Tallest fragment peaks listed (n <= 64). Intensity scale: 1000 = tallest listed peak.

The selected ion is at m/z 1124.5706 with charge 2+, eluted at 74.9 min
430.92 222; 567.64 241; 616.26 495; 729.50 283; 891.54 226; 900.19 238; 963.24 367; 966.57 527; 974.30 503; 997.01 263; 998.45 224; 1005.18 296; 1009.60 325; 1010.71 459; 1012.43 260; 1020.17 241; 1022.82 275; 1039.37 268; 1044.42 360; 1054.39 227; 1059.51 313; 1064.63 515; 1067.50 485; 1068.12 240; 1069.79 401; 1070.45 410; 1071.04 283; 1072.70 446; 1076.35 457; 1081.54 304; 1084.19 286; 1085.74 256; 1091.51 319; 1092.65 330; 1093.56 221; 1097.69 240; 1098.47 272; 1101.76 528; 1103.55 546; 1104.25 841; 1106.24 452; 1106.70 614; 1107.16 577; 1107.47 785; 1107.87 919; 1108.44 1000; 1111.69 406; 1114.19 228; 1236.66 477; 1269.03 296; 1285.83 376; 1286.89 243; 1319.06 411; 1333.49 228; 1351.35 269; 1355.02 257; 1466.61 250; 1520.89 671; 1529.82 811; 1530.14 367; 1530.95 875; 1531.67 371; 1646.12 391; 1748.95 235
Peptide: STQSEADPFC[Carbamidomethyl]LLGLLDVLNR (high, 90%)
PTMs: carbamidomethylation on C10
Calculated mass: 2247.1205 Da
Mass error: +2.7 ppm
Matched intensity: 15%
Bonds covered: 6 of 19
Precursor neutral mass: 2247.127 Da
Residues whose order the peaks leave open: S1-Q3, S4-D7, P8-F9, C10-L11, L12-L14, D16-R20
Labelled peaks:
430.92 222 n/a; 567.64 241 n/a; 616.26 495 y5; 729.50 283 y6; 891.54 226 n/a; 900.19 238 n/a; 963.24 367 b9; 966.57 527 y17++; 974.30 503 n/a; 997.01 263 n/a; 998.45 224 n/a; 1005.18 296 n/a; 1009.60 325 n/a; 1010.71 459 n/a; 1012.43 260 y9; 1020.17 241 n/a; 1022.82 275 n/a; 1039.37 268 n/a; 1044.42 360 n/a; 1054.39 227 n/a; 1059.51 313 n/a; 1064.63 515 n/a; 1067.50 485 n/a; 1068.12 240 n/a; 1069.79 401 n/a; 1070.45 410 n/a; 1071.04 283 n/a; 1072.70 446 n/a; 1076.35 457 n/a; 1081.54 304 n/a; 1084.19 286 n/a; 1085.74 256 n/a; 1091.51 319 n/a; 1092.65 330 n/a; 1093.56 221 n/a; 1097.69 240 n/a; 1098.47 272 n/a; 1101.76 528 n/a; 1103.55 546 n/a; 1104.25 841 n/a; 1106.24 452 n/a; 1106.70 614 n/a; 1107.16 577 n/a; 1107.47 785 n/a; 1107.87 919 n/a; 1108.44 1000 n/a; 1111.69 406 n/a; 1114.19 228 n/a; 1236.66 477 b11; 1269.03 296 n/a; 1285.83 376 y11; 1286.89 243 y11 13C; 1319.06 411 n/a; 1333.49 228 n/a; 1351.35 269 n/a; 1355.02 257 n/a; 1466.61 250 n/a; 1520.89 671 n/a; 1529.82 811 y13; 1530.14 367 n/a; 1530.95 875 n/a; 1531.67 371 n/a; 1646.12 391 n/a; 1748.95 235 n/a

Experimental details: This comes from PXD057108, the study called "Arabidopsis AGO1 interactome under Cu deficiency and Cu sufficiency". This sample is of Arabidopsis thaliana origin. Sample conditions: strain: Col-0; material: seedlings; time: 12 days growth; extract: Strep-Tactin affinity purification of TST-AGO1 complexes. Digestion: trypsin. The measurements used Orbitrap Fusion as the mass spectrometer and CID for fragmentation. Fragment m/z values are accurate only to about 0.5.